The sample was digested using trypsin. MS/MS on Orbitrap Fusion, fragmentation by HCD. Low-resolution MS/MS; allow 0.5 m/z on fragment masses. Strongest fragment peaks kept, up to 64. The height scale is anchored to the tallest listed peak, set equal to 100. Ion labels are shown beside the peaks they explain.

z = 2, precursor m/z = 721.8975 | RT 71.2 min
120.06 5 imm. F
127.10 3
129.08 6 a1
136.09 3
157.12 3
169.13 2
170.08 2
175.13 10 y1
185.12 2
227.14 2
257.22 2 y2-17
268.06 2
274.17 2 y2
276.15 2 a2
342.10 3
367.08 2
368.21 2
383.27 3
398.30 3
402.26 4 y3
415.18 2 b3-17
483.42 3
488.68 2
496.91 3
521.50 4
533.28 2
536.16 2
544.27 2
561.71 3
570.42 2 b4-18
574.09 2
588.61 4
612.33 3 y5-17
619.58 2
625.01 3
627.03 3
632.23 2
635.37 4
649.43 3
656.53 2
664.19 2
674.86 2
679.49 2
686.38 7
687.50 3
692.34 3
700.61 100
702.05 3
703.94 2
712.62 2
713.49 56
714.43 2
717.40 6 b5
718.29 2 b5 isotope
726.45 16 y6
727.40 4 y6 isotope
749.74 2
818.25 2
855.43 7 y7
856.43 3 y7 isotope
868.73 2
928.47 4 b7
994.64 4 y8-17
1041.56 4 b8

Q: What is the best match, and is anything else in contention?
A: [+43.0058]-LFQREPNIQVR
How sure: 85%

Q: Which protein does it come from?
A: SRPBCC family protein (N4G62_01640, A0ABU5LLC8, Sphingomonas sanguinis), residues 156 to 166.

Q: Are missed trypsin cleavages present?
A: The enzyme failed to cut after R4, giving a count of 1.